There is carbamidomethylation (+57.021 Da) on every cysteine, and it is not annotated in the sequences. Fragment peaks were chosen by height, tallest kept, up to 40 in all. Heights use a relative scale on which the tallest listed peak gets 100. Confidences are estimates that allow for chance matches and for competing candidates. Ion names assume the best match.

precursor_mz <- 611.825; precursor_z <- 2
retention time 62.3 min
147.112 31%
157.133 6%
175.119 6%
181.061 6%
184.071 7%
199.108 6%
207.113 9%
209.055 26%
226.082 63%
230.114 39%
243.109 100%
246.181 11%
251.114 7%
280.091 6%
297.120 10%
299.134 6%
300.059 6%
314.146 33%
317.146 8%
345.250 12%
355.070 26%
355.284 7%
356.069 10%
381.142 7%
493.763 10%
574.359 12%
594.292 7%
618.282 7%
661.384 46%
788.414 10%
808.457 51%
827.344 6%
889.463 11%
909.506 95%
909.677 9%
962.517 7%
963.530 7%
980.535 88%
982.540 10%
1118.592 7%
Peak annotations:
- y1 +K, 147.11
- y2 +V, 246.18
- y3 +V, 345.25
- y5 +TQ, 574.36
- y6 +S, 661.38
- y7 +F, 808.46
- y8 +T, 909.51
- y9 +A, 980.54
- b2 +NQ, 243.11
- b3 +A, 314.15
- b2-17, 226.08
- b3-17, 297.12
- int(TQ), 230.11
- int(STQ-18), 299.13
- int(STQ), 317.15
Putative peptide: NQATFSTQVVK (confident)
Calculated monoisotopic mass: 1221.6354 Da | Backbone bonds with an ion: 8 of 10 | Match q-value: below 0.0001 | Protein: HTH cro/C1-type domain-containing protein (B9G79_10245, A0A1Z3N8X2) | Measured neutral mass: 1221.635 Da | Residues whose order the peaks leave open: N1-Q2, T7-Q8

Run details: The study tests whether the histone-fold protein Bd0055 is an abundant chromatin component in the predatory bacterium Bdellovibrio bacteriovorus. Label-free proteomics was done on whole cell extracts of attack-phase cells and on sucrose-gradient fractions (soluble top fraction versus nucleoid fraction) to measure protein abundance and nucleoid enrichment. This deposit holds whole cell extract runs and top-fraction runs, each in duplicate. Experimental condition: organism: Bdellovibrio bacteriovorus; material: cells; extract: whole cell extract; method: Q Exactive, HCD, 120 min gradient. Enzymatic digestion was performed using trypsin. Peptide fragmentation: HCD.